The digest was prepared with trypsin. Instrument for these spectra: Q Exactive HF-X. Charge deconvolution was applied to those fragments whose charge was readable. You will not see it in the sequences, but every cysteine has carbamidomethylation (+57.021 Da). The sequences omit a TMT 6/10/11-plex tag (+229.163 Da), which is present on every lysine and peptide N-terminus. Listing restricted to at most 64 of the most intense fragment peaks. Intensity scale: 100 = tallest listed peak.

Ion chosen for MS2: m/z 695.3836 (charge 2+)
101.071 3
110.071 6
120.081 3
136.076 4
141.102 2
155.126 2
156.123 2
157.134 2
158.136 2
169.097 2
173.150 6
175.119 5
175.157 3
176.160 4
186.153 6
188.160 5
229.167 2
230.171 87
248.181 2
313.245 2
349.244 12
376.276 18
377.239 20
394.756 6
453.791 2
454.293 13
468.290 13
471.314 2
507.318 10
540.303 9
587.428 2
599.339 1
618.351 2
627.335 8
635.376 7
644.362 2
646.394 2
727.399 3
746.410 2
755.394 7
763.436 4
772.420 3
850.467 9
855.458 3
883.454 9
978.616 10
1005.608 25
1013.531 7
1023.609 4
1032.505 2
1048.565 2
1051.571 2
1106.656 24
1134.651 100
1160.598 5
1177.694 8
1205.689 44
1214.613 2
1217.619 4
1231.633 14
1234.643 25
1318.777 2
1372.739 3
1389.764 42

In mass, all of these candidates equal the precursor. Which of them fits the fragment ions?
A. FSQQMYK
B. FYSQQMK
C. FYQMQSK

B - FYSQQMK.

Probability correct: 99%
What each peak is:
376.276  y_1
507.318  y_2
635.376  y_3
763.436  y_4
850.467  y_5
1013.531  y_6
377.239  b_1
540.303  b_2
627.335  b_3
755.394  b_4
883.454  b_5
618.351  y_3-NH3
746.410  y_4-NH3
349.244  a_1
599.339  a_3
727.399  a_4
855.458  a_5
1389.764  p
101.071  Imm-Q
120.081  Imm-F
136.076  Imm-Y
230.171  whole tag